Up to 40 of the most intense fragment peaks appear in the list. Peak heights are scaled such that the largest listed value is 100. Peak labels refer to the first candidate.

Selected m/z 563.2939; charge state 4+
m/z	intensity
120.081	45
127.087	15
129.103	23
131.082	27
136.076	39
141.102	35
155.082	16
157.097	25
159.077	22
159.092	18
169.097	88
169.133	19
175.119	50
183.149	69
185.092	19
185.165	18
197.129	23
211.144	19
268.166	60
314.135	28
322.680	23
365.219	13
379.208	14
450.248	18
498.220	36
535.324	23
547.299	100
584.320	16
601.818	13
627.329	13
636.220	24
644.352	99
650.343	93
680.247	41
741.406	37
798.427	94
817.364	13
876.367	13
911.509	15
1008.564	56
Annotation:
F immonium	120.08
int GP-CO	127.09
a2	131.08
int PA-CO	141.10
int GP	155.08
int SP-CO	157.10
b2	159.08
int PA	169.10
int PV-CO	169.13
y1	175.12
int PI-CO	183.15
int SP	185.09
int PV	197.13
int PI	211.14
int VPA	268.17
y6 2+	322.68
int PAVP	365.22
y3	379.21
y4	450.25
int PAVPIG	535.32
y5	547.30
y6-NH3	627.33
y6	644.35
b7	680.25
y7	741.41
y8	798.43
b9	876.37
y9	911.51
y10	1008.56
Sequence: ASPSPTDPVVPAVPIGPPPAGFR, carrying an aluminium ion in place of three protons (+23.958 Da) at an undetermined site
Posterior probability: 90%
From protein: Pyruvate carboxylase, mitochondrial (PC, P11498)
Location: 520-542
Organism: Homo sapiens

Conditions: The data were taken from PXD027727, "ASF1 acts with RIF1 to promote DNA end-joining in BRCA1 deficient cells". The sample comes from Homo sapiens. The sample was digested using trypsin. The spectra come from Q Exactive HF, and fragmentation was by HCD.